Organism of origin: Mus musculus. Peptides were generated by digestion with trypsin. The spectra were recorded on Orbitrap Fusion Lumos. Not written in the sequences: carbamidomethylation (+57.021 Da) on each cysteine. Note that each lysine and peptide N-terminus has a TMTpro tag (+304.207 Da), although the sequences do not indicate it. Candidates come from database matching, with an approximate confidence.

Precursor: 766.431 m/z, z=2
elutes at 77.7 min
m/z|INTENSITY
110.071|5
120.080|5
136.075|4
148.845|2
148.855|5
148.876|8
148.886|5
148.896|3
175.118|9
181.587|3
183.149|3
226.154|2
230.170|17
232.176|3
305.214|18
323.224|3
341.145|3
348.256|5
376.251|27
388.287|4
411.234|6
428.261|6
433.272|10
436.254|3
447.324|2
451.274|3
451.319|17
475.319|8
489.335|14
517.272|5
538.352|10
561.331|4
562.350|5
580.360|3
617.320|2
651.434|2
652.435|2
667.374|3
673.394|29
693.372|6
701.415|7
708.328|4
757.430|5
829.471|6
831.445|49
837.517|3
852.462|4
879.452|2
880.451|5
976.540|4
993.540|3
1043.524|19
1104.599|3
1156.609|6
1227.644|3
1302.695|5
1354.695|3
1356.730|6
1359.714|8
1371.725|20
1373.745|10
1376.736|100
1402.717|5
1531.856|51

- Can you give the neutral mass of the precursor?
  1530.847 Da. Working: subtract the proton mass 1.00728 from the m/z, then multiply by 2.

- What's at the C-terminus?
  Arginine, written R.

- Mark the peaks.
  m/z 175.12: y1 +R
m/z 428.26: y4 +PVG
m/z 831.45: y8
m/z 1043.52: y10 +PD
m/z 1156.61: y11 +L
m/z 376.25: b1 +A
m/z 489.34: b2 +L
m/z 701.42: b4 +PD
m/z 829.47: b6 +GA
m/z 976.54: b7 +F
m/z 1104.60: b8 +Q
m/z 411.23: y4-NH3
m/z 348.26: a1
m/z 757.43: p-H2O^2
m/z 1531.86: p
m/z 341.15: PDGA internal
m/z 120.08: imm(F)
m/z 305.21: intact tag

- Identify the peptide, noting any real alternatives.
  ALPDGAFQPVGR (99%)

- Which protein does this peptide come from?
  Chondroadherin-like protein (Chadl, E9Q7T7), residues 606 to 617.